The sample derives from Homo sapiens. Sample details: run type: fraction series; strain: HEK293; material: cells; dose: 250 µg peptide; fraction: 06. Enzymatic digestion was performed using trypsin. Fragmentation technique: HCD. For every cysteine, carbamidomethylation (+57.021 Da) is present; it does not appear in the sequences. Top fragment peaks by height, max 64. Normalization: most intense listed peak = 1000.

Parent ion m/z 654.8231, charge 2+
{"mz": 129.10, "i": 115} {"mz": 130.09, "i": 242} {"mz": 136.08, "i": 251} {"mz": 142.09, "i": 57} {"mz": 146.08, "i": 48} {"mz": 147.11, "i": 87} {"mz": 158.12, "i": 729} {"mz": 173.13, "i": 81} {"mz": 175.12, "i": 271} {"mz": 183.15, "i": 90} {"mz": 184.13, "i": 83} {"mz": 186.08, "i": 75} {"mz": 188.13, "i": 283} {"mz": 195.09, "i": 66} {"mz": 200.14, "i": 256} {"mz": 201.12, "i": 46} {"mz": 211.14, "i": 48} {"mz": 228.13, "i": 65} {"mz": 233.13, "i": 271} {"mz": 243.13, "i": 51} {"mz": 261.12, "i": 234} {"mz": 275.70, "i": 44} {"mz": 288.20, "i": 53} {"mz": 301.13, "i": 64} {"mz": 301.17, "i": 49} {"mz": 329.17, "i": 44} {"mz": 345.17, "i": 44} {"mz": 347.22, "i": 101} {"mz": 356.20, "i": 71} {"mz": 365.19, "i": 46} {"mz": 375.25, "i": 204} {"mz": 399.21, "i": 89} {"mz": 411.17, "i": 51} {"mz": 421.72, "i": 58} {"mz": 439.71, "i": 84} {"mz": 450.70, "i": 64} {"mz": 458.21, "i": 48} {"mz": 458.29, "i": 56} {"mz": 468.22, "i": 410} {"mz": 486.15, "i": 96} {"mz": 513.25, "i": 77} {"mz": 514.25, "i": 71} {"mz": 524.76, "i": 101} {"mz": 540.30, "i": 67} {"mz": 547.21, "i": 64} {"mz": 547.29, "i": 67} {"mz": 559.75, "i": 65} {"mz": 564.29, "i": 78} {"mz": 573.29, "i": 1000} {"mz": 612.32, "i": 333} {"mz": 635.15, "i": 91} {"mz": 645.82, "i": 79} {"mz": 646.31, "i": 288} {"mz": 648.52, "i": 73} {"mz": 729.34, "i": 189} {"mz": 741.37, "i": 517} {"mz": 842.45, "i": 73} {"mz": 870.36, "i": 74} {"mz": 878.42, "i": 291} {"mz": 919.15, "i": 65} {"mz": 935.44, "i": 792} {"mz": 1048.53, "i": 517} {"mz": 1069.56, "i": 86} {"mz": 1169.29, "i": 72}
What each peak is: 573.29 y10 2+, 935.44 y8, 741.37 y6, 1048.53 y9, 468.22 y8 2+, 612.32 y5, 878.42 y7, 646.31 precursor-NH3 2+, 175.12 y1, 233.13 a2, 136.08 imm Y, 261.12 b2, 524.76 y9 2+, 183.15 int(PL-CO), 399.21 y3, 439.71 y7 2+, 645.82 precursor-H2O 2+, 564.29 y10-H2O 2+, 513.25 y4, 356.20 b3-H2O, 195.09 int(GH), 211.14 int(PL)
Top candidate: YPLGHEVNHSR (confident, 99%)
PTMs: none | Formula: C57H85N19O17 | Intensity explained: 58% | Cleavages seen: 9 of 10 | Protein match: Breast cancer type 1 susceptibility protein (BRCA1, P38398) | Location: 831-841 | Order not fixed by the main ion series: H9-S10